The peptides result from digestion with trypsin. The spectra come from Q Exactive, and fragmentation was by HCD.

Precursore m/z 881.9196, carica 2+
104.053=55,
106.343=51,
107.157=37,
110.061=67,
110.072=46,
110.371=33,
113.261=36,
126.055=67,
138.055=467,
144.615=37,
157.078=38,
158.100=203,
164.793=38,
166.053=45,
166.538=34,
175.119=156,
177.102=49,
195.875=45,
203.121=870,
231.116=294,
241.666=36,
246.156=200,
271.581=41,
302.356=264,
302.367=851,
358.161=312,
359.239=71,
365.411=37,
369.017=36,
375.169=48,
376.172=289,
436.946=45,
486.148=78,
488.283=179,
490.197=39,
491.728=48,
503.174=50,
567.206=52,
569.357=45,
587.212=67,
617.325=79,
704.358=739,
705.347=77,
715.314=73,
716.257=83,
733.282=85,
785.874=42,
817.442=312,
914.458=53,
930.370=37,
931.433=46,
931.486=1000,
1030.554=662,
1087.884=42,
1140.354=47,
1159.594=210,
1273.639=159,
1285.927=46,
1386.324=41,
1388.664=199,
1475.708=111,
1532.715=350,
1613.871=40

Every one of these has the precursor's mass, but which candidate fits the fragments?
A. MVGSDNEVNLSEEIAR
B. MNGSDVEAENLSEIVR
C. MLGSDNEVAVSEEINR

A, that is, MVGSDNEVNLSEEIAR. Matched b and y ion counts: 18 for A, 4 for B and 1 for C.

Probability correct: 99%
Explained peaks:
- 104.053: M immonium
- 175.119: y1
- 203.121: a2
- 231.116: b2
- 246.156: y2
- 359.239: y3
- 375.169: b4
- 488.283: y4
- 490.197: b5
- 587.212: b6-NH3
- 617.325: y5
- 704.358: y6
- 716.257: b7-NH3
- 733.282: b7
- 817.442: y7
- 914.458: y8-NH3
- 931.486: y8
- 1030.554: y9
- 1159.594: y10
- 1273.639: y11
- 1388.664: y12
- 1475.708: y13
- 1532.715: y14